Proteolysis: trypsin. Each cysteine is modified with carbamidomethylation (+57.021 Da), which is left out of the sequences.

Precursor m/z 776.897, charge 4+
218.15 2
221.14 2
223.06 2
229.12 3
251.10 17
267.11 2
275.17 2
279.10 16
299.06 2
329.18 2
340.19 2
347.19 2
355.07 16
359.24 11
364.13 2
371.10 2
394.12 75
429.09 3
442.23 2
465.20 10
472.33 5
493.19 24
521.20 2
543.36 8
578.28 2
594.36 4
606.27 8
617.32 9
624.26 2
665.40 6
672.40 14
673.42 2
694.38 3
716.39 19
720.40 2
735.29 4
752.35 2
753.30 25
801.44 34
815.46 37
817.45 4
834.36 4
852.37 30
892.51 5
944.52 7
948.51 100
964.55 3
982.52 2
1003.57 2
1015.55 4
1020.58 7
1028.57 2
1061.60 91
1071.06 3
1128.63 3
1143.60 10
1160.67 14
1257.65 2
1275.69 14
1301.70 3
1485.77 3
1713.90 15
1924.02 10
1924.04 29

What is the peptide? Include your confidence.
  EHDELEVIDTPLEVDLEIAHLAYIEAK (confident)

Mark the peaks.
218.15 y2, 267.11 b2, 329.18 y3-H2O, 340.19 internal PLE, 347.19 y3, 364.13 b3-H2O, 624.26 b5, 694.38 y6, 735.29 b6-H2O, 753.30 b6, 834.36 b7-H2O, 852.37 b7, 944.52 y8, 1015.55 y9, 1128.63 y10, 1713.90 y15, 1924.04 y17

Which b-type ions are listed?
b2, b5, b6 and b7.

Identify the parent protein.
Menaquinone biosynthesis decarboxylase (HG562_05125, A0AAE7TR32, Helicobacter pylori), residues 10 to 36; it is shared, with other genes numbering 1.